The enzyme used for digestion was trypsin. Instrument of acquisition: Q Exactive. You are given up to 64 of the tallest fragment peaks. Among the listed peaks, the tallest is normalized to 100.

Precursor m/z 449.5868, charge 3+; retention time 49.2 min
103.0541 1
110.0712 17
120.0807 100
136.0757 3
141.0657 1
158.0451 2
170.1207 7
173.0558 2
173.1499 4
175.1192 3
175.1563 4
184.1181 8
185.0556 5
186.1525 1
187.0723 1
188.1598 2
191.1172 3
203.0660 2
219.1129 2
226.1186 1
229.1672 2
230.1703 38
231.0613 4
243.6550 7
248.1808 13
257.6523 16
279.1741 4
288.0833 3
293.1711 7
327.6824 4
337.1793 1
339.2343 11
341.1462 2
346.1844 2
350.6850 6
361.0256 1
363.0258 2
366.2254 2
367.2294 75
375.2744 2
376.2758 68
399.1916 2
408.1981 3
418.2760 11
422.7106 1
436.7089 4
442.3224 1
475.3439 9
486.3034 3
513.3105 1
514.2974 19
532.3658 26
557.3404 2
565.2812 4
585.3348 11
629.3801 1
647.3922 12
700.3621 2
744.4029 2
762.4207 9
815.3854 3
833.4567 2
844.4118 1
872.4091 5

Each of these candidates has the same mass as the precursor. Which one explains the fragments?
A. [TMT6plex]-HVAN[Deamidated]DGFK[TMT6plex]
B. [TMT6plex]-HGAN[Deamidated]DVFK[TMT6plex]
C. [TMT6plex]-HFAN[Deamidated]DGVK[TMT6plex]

Answer: C
The counts of b and y ions that match are 3 for A, 3 for B and 18 for C.

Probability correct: 99%
Peak identities:
| m/z | ion |
|---|---|
| 110.0712 | imm H |
| 120.0807 | imm F |
| 173.0558 | internal DG |
| 184.1181 | b1^2 |
| 187.0723 | internal AN[Deamidated] |
| 191.1172 | internal FA-CO |
| 203.0660 | internal N[Deamidated]D-CO |
| 219.1129 | internal FA |
| 230.1703 | cleaved tag |
| 231.0613 | internal N[Deamidated]D |
| 257.6523 | b2^2 |
| 288.0833 | internal N[Deamidated]DG |
| 293.1711 | b3^2 |
| 339.2343 | a1 |
| 350.6850 | b4^2 |
| 367.2294 | b1 |
| 376.2758 | y1 |
| 399.1916 | b5-H2O^2 |
| 408.1981 | b5^2 |
| 436.7089 | b6^2 |
| 475.3439 | y2 |
| 486.3034 | a2 |
| 514.2974 | b2 |
| 532.3658 | y3 |
| 557.3404 | a3 |
| 585.3348 | b3 |
| 629.3801 | y4-H2O |
| 647.3922 | y4 |
| 700.3621 | b4 |
| 744.4029 | y5-H2O |
| 762.4207 | y5 |
| 815.3854 | b5 |
| 833.4567 | y6 |
| 844.4118 | a6 |
| 872.4091 | b6 |